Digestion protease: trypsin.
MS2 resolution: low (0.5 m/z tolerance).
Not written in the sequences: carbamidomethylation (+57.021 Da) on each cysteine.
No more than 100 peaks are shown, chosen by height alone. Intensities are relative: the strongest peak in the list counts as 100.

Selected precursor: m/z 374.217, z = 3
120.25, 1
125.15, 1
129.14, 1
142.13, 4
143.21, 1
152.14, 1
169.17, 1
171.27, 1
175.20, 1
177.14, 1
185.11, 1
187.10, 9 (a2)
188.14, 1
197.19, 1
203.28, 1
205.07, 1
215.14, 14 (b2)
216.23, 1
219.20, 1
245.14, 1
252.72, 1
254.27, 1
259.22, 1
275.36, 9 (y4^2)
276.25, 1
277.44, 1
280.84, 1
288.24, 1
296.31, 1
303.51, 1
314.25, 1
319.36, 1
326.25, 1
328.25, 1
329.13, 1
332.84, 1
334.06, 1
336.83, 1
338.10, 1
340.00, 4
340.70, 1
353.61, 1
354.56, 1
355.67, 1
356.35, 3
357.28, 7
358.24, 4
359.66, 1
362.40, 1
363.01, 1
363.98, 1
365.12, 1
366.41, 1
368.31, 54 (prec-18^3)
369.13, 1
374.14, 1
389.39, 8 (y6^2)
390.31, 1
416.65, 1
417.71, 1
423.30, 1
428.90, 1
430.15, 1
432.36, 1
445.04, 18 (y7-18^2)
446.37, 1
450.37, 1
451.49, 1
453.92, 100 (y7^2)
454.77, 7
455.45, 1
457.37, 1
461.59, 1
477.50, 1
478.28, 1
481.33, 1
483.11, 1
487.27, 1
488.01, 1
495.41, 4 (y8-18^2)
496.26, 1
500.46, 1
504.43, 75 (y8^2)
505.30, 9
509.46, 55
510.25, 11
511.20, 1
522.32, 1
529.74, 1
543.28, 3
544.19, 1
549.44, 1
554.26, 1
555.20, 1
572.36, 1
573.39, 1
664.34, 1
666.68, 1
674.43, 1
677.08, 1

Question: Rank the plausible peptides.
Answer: {"LTELDVFKR": "near certain, 99%"}